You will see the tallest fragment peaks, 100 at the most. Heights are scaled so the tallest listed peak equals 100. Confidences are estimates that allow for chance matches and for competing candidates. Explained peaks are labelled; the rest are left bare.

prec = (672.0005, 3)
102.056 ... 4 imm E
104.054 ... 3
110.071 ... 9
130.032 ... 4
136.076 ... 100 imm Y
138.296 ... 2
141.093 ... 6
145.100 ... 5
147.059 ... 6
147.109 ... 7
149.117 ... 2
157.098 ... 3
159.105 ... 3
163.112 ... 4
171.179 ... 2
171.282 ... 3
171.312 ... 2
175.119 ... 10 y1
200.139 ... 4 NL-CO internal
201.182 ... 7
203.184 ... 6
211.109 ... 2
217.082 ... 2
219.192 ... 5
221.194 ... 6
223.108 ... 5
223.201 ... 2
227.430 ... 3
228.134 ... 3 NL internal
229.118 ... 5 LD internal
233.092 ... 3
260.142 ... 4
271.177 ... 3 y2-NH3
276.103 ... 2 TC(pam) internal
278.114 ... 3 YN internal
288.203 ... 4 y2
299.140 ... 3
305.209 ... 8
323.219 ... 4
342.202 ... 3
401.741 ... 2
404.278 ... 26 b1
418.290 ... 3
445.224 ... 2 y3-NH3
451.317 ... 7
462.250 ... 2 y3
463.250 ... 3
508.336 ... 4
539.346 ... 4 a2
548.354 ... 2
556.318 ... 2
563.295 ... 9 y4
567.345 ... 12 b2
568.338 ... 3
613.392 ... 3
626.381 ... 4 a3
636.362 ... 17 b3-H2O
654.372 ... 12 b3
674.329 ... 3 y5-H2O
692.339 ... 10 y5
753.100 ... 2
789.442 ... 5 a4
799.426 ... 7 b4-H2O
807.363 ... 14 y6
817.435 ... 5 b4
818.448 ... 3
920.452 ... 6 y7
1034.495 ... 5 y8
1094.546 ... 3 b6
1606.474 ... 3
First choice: (itraq8)-VYSYYNLDETC(pam)IR
Confidence: 0.90
Mods: an iTRAQ 8-plex tag on the N-terminus and propionamide on C11; Chemical formula: C83[13C]7H136N21[15N]O28S; Error: -1.2 ppm; Matched intensity: 64%; Bond coverage: 12 of 12; Precursor neutral mass: 2012.980 Da; Order taken from the database: none

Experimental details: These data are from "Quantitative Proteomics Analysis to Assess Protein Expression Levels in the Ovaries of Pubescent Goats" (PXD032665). This sample is of Capra hircus origin. Enzyme: trypsin. MS/MS acquired on Q Exactive HF.